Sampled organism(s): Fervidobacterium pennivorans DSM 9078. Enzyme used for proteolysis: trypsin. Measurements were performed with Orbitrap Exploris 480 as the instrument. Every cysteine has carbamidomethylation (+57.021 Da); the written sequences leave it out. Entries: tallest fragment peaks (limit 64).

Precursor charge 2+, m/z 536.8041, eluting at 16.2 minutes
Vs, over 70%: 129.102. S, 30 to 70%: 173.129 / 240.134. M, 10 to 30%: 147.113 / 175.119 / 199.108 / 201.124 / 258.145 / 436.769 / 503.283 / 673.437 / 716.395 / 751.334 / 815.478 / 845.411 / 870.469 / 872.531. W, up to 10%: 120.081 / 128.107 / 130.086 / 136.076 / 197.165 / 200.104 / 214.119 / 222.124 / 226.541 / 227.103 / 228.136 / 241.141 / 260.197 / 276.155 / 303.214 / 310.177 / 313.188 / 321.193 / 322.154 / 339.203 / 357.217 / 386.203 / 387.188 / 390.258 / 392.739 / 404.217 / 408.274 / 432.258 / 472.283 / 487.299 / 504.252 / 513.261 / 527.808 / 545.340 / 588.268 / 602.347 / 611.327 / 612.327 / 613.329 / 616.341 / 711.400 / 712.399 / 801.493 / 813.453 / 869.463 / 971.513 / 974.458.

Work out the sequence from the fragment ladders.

With a charge of 2+, the precursor at m/z 536.8041 amounts to 1071.594 Da as a neutral molecule.

y series (read from the C-terminus; start 19.018, water plus a proton):
y1 147.113: +128.095 = K
y2 276.155: +129.042 = E
y3 404.217: +128.062 = Q
y4 503.283: +99.066 = V
y5 602.347: +99.064 = V
y6 716.395: +114.048 = N
Final y -> MH+: 356.21 = an unresolved gap

Here is the b series, read from the N-terminus and starting from a proton (1.007):
b2 258.145: +257.138 = a gap that could be E + K, or R + T
b3 357.217: +99.072 = V

The steps fix [gap 257.138]VNVVQEK, where a mass stands for residues that they leave open.

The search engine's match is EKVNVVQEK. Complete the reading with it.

257.138: EK, 257.138 by calculation
The whole peptide comes to 1071.592 Da, against 1071.594 measured.

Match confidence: very high
Assigned peaks: y1-H2O = 129.102; y1-NH3 = 130.086; y1 = 147.113; b2-H2O = 240.134; b2 = 258.145; y2 = 276.155; internal-VNV = 313.188; b3-H2O = 339.203; b3 = 357.217; y3-H2O = 386.203; y3-NH3 = 387.188; y3 = 404.217; y8²⁺ = 472.283; y4 = 503.283; precursor-H2O²⁺ = 527.808; y5 = 602.347; y6 = 716.395